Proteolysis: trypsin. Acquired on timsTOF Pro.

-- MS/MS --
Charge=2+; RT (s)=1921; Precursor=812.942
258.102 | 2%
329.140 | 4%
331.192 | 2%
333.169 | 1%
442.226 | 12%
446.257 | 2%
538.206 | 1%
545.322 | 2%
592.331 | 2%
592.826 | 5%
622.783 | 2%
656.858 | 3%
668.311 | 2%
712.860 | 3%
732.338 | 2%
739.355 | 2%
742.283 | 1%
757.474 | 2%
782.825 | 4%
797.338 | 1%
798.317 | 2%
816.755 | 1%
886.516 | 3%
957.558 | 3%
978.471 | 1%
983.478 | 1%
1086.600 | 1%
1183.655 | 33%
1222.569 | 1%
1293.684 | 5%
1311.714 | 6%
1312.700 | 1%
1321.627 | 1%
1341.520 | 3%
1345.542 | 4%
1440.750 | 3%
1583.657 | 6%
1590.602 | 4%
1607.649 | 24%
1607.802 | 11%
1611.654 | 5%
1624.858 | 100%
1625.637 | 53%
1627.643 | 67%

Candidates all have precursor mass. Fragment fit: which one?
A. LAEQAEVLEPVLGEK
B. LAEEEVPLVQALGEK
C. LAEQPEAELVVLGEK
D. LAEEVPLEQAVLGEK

C; LAEQPEAELVVLGEK.

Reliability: 0.99
Annotated peaks:
* 333.169 = y3
* 442.226 = b4
* 446.257 = y4
* 545.322 = y5
* 592.331 = y11²⁺
* 668.311 = b6
* 739.355 = b7
* 757.474 = y7
* 886.516 = y8
* 957.558 = y9
* 1086.600 = y10
* 1183.655 = y11
* 1293.684 = y12-H2O
* 1311.714 = y12
* 1440.750 = y13
* 1624.858 = parent